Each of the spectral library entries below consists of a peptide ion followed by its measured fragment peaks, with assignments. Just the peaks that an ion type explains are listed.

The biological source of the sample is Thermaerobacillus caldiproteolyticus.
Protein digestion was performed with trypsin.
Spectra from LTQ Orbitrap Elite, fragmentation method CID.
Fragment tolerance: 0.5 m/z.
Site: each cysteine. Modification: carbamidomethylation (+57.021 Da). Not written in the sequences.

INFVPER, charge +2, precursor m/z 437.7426
175.06 5 y1
200.14 3 a2
211.04 10 b2-NH3
228.08 37 b2
375.19 29 b3
376.15 6 b3 13C
401.21 91 y3
402.19 19 y3 13C
457.27 14 b4-NH3
458.27 3 b4-NH3 13C
474.28 23 b4
475.20 5 b4 13C
500.33 37 y4
501.29 7 y4 13C
647.39 100 y5
648.36 33 y5 13C
761.46 10 y6
Chance of being right: 0.98

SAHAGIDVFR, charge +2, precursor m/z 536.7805
175.08 1 y1
278.07 11 b3-H2O
296.06 17 b3
322.13 3 y2
339.12 4 a4
367.10 15 b4
368.13 2 b4 13C
421.23 17 y3
422.16 5 y3 13C
424.14 6 b5
457.79 100 y8²⁺
493.25 3 y9²⁺
509.30 3 a6
527.99 19 parent-H2O²⁺
649.36 5 y5
650.52 2 y5 13C
652.30 9 b7
653.35 2 b7 13C
706.36 51 y6
707.39 16 y6 13C
751.34 3 b8
777.40 43 y7
778.40 20 y7 13C
898.44 1 b9
914.45 2 y8
Chance of being right: 0.99

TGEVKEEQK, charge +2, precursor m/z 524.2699
159.06 17 b2
257.09 18 y2-H2O
269.98 9 b3-H2O
275.03 40 y2
288.00 63 b3
359.13 11 a4
369.20 11 b4-H2O
380.68 10 y6²⁺
386.10 21 y3-H2O
404.17 10 y3
436.35 53 y7-H2O²⁺
473.68 37 y8²⁺
515.60 88 parent-H2O²⁺
533.18 31 y4
534.23 7 y4 13C
626.31 16 b6-H2O
643.32 11 y5-H2O
644.30 29 b6
645.33 10 b6 13C
661.32 91 y5
662.26 30 y5 13C
742.45 11 y6-H2O
760.41 71 y6
761.38 25 y6 13C
773.36 100 b7
774.27 28 b7 13C
884.36 8 b8-NH3
889.43 17 y7
901.39 40 b8
902.32 24 b8 13C
Chance of being right: 0.99

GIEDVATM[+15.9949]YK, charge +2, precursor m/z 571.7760
310.13 12 y2
397.23 50 b4-H2O
398.17 11 b4-H2O 13C
415.29 8 b4
457.19 19 y3
496.24 7 b5-H2O
514.25 41 b5
558.27 34 y4
562.45 100 parent-H2O²⁺
585.29 12 b6
629.30 75 y5
728.39 13 y6
833.33 10 b8
843.40 24 y7
972.48 22 y8
996.47 8 b9
Chance of being right: 0.99